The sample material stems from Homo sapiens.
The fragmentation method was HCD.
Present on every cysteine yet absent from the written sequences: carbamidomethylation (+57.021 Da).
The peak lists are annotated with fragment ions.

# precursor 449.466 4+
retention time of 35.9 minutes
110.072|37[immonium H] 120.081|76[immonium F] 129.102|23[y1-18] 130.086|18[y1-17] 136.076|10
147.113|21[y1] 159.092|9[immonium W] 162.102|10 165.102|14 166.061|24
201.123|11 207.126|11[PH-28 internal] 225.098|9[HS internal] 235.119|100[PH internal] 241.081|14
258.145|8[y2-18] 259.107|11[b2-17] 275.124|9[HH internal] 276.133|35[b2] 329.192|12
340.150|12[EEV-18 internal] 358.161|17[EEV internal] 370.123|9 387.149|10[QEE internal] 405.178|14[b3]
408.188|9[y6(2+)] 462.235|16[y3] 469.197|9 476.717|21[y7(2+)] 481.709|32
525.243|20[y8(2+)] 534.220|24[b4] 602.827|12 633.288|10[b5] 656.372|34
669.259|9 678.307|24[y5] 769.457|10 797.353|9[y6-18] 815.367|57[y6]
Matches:
1. FQEEVIPHHSEWEK (99%)
Molecular formula: C82H115N21O25
Calculated mass: 1793.8373 Da
Intensity explained: 74%
Neutral mass: 1793.835 Da
Order taken from the database: F1-Q2, S10-E11, W12-E13